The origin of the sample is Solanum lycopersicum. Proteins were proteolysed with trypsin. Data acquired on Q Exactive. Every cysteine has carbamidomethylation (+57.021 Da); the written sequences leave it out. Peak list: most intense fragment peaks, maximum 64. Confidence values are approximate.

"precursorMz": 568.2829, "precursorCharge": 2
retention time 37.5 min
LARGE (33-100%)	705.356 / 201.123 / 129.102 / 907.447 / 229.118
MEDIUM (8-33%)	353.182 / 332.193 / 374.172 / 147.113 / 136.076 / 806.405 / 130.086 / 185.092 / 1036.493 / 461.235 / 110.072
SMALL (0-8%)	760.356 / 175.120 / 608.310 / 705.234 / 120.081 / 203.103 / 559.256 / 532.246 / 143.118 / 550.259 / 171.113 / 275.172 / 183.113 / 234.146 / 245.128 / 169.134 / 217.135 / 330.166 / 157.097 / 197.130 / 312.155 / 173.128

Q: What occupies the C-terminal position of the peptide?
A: Lysine, K.

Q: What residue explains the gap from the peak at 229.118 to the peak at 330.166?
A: The residue mass of threonine (T) is 101.048, which matches the gap of 101.048.

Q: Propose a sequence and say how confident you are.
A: VETTPFEGQK
Probability correct: 0.99

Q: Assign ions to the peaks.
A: y6 705.36, a2 201.12, y1-H2O 129.10, y8 907.45, b2 229.12, y6++ 353.18, y3 332.19, int(PFE) 374.17, y1 147.11, y7 806.41, y1-NH3 130.09, int(TT-H2O) 185.09, y9 1036.49, y4 461.24, F immonium 120.08, int(TT) 203.10, y2 275.17, int(PF) 245.13, int(PF-CO) 217.14, b3 330.17, b3-H2O 312.16

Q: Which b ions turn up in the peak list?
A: b2 and b3.

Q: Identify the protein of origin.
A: phosphoglucomutase (alpha-D-glucose-1,6-bisphosphate-dependent) (LOC101267885, A0A3Q7G087), residues 9 to 18.

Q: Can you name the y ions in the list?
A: y1, y2, y3, y4, y6, y7, y8 and y9.

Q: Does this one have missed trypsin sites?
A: It has none.